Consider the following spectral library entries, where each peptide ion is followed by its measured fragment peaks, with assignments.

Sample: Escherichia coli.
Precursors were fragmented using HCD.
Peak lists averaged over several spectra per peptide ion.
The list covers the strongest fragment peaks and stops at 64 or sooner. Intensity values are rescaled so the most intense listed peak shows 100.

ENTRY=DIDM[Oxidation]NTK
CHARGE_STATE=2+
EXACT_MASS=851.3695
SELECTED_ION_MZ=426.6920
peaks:
peak(101.11, 1) immonium K;
peak(110.07, 3);
peak(112.09, 1);
peak(113.07, 1);
peak(113.11, 1);
peak(115.05, 2);
peak(115.09, 1);
peak(116.07, 1);
peak(129.10, 26) y(1)-H2O;
peak(130.09, 15) y(1)-NH3;
peak(136.08, 2);
peak(138.09, 4);
peak(141.07, 2);
peak(141.10, 10);
peak(143.12, 3);
peak(147.11, 26) y(1);
peak(155.12, 2);
peak(156.10, 7);
peak(157.13, 4);
peak(158.09, 4);
peak(159.08, 4);
peak(166.09, 2);
peak(173.13, 5);
peak(175.12, 9);
peak(183.11, 11);
peak(184.10, 4);
peak(185.13, 2);
peak(185.16, 6);
peak(187.07, 2);
peak(195.11, 1);
peak(200.14, 5);
peak(201.12, 100) a(2);
peak(211.10, 1) b(2)-H2O;
peak(218.15, 27);
peak(229.12, 20) b(2);
peak(245.12, 2);
peak(247.11, 1);
peak(256.65, 2);
peak(260.20, 3);
peak(285.17, 3);
peak(289.13, 2);
peak(300.15, 3);
peak(306.16, 2);
peak(309.11, 2);
peak(320.17, 2);
peak(321.16, 1);
peak(331.23, 9);
peak(338.18, 1);
peak(344.14, 1) b(3);
peak(352.19, 1);
peak(375.23, 2);
peak(377.20, 8);
peak(394.20, 1);
peak(429.23, 2);
peak(446.26, 27);
peak(462.27, 10);
peak(474.25, 1);
peak(475.29, 1);
peak(490.28, 6);
peak(559.34, 2);
peak(561.32, 1);
peak(571.30, 3);
peak(575.35, 2)
END
Confidence: high

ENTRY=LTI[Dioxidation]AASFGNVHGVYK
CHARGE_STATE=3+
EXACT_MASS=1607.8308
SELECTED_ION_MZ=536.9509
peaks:
peak(101.07, 13);
peak(110.07, 22) immonium H;
peak(112.09, 10);
peak(115.09, 24);
peak(116.07, 8);
peak(120.08, 100) immonium F;
peak(129.10, 22) y(1)-H2O;
peak(130.09, 15) y(1)-NH3;
peak(136.08, 13) immonium Y;
peak(143.08, 23);
peak(143.12, 14);
peak(147.11, 23) y(1);
peak(157.13, 22);
peak(158.09, 11);
peak(175.12, 77);
peak(176.11, 22);
peak(183.15, 10);
peak(185.13, 18);
peak(187.14, 17) a(2);
peak(197.13, 12) b(2)-H2O;
peak(199.18, 9);
peak(201.12, 8);
peak(207.11, 10);
peak(215.14, 16) b(2);
peak(221.13, 96);
peak(231.11, 10);
peak(231.15, 16);
peak(249.12, 15);
peak(259.14, 7);
peak(264.17, 11);
peak(292.16, 7) y(2)-H2O;
peak(299.06, 15);
peak(300.06, 18);
peak(328.61, 7);
peak(342.61, 8);
peak(353.15, 12);
peak(385.15, 8);
peak(466.27, 10) y(4);
peak(472.74, 10);
peak(492.29, 15);
peak(512.60, 8);
peak(512.94, 9);
peak(515.93, 24);
peak(554.27, 7) y(10)++;
peak(588.81, 6);
peak(589.78, 9) y(11)++;
peak(603.32, 9) y(5);
peak(610.32, 7);
peak(619.32, 12);
peak(621.34, 16);
peak(646.83, 9);
peak(674.34, 10);
peak(674.84, 11);
peak(683.35, 17);
peak(683.85, 20);
peak(703.37, 9);
peak(724.87, 7);
peak(732.88, 10);
peak(733.38, 13);
peak(761.39, 58);
peak(768.89, 12);
peak(813.49, 10);
peak(825.39, 24);
peak(873.46, 13) y(8)
END
Confidence: high

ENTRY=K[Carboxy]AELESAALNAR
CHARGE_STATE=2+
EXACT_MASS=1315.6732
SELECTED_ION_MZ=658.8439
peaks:
peak(101.07, 9);
peak(110.07, 30);
peak(117.10, 12);
peak(120.08, 22);
peak(122.08, 10);
peak(129.10, 100);
peak(130.09, 12);
peak(136.08, 23);
peak(142.09, 13);
peak(147.11, 19);
peak(155.08, 29);
peak(155.12, 14);
peak(156.08, 22);
peak(175.12, 36) y(1);
peak(182.13, 10);
peak(185.17, 9);
peak(186.09, 10);
peak(200.14, 16);
peak(201.09, 11);
peak(201.12, 9);
peak(204.13, 14);
peak(226.12, 11) b(2)-H2O;
peak(228.13, 23);
peak(229.12, 14);
peak(244.09, 25);
peak(258.14, 16);
peak(260.20, 16);
peak(267.13, 10);
peak(278.11, 10);
peak(309.16, 30);
peak(317.22, 15);
peak(327.17, 10);
peak(338.17, 10);
peak(342.21, 19);
peak(355.16, 16) b(3)-H2O;
peak(357.18, 13);
peak(360.20, 10) y(3);
peak(372.19, 11);
peak(375.23, 10);
peak(400.18, 22);
peak(401.24, 10);
peak(440.25, 16);
peak(452.23, 9);
peak(468.25, 11) b(4)-H2O;
peak(473.29, 12) y(4);
peak(483.77, 9);
peak(544.32, 24) y(5);
peak(585.30, 9);
peak(615.36, 28) y(6);
peak(616.37, 49);
peak(636.85, 27);
peak(642.35, 13);
peak(649.84, 49) precursor-H2O++;
peak(668.33, 10);
peak(702.39, 89) y(7);
peak(813.43, 10) y(8)-H2O;
peak(831.43, 92) y(8);
peak(844.46, 9);
peak(895.47, 12);
peak(913.47, 11);
peak(944.52, 58) y(9);
peak(961.46, 15);
peak(1073.56, 39) y(10);
peak(1144.60, 40) y(11)
END
Confidence: high